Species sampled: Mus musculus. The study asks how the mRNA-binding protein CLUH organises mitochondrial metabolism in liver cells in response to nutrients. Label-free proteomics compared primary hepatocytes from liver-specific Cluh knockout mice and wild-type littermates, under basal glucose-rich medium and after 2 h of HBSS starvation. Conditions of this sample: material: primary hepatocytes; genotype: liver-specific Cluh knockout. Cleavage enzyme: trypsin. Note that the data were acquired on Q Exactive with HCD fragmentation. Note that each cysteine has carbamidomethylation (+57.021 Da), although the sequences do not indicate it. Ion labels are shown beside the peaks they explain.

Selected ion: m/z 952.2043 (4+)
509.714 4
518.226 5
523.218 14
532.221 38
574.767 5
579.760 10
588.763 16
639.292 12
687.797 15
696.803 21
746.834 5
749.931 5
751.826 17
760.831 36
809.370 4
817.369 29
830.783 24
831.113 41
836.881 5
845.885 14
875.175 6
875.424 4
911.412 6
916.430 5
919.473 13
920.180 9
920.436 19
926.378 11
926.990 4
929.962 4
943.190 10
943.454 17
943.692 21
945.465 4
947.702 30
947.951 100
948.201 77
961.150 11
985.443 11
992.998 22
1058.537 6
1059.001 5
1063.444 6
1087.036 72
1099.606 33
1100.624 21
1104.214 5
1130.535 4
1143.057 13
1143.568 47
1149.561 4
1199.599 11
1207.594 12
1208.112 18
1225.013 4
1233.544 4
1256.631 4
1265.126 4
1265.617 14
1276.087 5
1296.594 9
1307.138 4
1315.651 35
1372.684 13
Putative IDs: unassigned
Neutral mass: 3804.788 Da